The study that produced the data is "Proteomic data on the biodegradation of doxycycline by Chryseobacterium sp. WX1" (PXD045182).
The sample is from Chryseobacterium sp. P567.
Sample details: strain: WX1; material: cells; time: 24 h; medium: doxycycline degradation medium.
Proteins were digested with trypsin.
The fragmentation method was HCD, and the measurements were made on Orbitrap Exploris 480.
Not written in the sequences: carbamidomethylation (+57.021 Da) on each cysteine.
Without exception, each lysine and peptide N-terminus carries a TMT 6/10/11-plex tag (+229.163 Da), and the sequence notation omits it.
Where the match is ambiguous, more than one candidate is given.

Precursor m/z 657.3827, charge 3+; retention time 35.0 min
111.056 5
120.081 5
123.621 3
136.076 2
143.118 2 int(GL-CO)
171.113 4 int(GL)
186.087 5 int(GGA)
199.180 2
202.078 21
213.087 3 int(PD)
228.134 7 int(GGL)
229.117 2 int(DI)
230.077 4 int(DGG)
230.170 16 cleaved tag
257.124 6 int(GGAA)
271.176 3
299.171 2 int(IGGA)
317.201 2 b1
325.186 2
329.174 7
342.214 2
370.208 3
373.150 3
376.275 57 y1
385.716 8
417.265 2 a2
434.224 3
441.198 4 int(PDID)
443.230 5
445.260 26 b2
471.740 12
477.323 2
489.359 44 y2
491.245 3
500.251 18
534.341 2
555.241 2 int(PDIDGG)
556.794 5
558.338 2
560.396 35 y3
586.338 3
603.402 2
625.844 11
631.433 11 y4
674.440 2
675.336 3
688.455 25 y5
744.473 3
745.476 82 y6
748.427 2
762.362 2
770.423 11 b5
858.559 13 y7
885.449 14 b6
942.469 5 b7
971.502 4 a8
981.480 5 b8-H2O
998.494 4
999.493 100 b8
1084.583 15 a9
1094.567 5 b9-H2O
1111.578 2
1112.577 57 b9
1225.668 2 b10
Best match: SQPDIDGGLIGGAALK (firm, 99%)
Modified residues: only the fixed ones
Intensity explained: 79%
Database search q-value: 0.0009